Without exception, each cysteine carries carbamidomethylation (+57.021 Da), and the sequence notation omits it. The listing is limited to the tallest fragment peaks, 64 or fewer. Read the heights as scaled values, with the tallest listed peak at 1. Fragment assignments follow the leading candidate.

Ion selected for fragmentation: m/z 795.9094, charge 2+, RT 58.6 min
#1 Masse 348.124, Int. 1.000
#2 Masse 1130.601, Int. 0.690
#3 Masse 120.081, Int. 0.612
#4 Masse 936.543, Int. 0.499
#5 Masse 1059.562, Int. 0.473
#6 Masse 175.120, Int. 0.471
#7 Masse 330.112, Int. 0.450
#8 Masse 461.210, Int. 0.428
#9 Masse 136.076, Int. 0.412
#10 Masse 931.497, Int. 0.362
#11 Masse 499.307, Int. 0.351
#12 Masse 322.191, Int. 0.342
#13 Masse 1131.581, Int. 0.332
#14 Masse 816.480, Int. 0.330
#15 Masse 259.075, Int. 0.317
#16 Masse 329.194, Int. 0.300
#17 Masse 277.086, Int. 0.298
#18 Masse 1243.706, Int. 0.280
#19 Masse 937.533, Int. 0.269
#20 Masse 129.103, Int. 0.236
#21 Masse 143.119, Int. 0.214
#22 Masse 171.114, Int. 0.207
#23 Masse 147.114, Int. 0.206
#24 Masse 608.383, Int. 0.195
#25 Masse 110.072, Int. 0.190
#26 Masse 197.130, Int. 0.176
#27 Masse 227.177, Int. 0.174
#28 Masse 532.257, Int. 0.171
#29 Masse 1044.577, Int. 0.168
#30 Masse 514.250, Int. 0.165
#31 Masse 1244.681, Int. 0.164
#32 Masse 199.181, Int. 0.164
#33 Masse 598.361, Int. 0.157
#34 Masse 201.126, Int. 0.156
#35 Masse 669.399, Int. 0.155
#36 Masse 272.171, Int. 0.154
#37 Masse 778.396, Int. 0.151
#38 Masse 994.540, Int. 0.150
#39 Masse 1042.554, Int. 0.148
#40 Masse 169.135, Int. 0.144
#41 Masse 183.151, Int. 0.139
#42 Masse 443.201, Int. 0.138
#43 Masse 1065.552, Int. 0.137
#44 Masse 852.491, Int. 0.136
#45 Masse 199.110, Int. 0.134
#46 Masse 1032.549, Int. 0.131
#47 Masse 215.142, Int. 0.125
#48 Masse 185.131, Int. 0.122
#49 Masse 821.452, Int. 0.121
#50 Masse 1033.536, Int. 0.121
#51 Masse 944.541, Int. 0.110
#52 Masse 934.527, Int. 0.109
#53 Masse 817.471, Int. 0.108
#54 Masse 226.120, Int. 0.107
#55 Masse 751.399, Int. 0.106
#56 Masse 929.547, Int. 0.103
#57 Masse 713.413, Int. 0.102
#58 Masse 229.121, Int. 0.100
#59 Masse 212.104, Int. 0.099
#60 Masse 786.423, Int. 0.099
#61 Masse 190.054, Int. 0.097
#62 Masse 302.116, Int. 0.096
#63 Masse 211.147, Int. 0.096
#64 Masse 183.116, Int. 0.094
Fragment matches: 175.120 y1, 272.171 y2, 329.194 y3, 499.307 y5, 598.361 y6, 669.399 y7, 816.480 y8, 931.497 y9, 1059.562 y10, 1130.601 y11, 277.086 b2, 348.124 b3, 461.210 b4, 259.075 b2-H2O, 330.112 b3-H2O, 443.201 b4-H2O, 143.119 int(AV-CO), 171.114 int(AV), 185.131 int(AL), 120.081 F immonium
Shortlist:
#1 [Formyl]-M[Oxidation]TALAQDFAVGLGPR | high
Precursor error: +10.7 ppm; Bond coverage: 12 of 14; Protein: Carnitine O-palmitoyltransferase 1, liver isoform (CPT1A, P50416); Position in protein: 202-216

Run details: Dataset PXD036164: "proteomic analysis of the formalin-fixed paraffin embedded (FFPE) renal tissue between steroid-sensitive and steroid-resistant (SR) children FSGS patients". Source species: Homo sapiens. Sample conditions: material: kidney biopsy, formalin-fixed paraffin-embedded; clinical group: focal segmental glomerulosclerosis (children). The digest was prepared with trypsin. The mass spectrometer used was Q Exactive HF, with HCD as the fragmentation method.